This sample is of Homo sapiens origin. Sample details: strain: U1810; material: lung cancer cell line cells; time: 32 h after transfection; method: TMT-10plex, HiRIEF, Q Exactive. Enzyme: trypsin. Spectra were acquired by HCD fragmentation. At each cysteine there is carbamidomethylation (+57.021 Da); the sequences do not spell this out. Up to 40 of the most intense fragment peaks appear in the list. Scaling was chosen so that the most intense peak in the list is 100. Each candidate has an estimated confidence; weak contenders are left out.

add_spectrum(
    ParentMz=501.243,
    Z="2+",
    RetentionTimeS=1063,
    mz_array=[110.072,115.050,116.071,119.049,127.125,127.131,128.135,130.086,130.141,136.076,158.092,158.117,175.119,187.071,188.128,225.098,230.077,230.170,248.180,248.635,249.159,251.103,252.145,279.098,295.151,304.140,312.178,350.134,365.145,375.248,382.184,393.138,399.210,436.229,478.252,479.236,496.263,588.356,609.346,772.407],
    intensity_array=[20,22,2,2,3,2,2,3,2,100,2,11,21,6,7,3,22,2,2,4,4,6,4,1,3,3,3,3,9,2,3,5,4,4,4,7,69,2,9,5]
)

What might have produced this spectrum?
1. (carb)-ADYIPSHR (99%)

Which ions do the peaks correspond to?
175.119: y1 | 312.178: y2 | 399.210: y3 | 496.263: y4 | 248.635: y4^2 | 609.346: y5 | 772.407: y6 | 115.050: b1 | 230.077: b2 | 393.138: b3 | 158.092: y1-17 | 295.151: y2-17 | 382.184: y3-17 | 478.252: y4-18 | 479.236: y4-17 | 365.145: a3 | 225.098: internal SH | 251.103: internal DY-28 | 279.098: internal DY | 110.072: imm. H | 136.076: imm. Y

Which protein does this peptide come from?
Tyrosine-protein phosphatase non-receptor type 14 (PTPN14, Q15678), residues 423 to 430.

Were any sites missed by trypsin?
Missed sites: 0.

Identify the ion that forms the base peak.
Ion imm. Y is the peak at m/z 136.076: the immonium ion of tyrosine.

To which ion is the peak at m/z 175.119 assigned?
m/z 175.119 corresponds to y1, i.e. the last residue (R), charge 1+.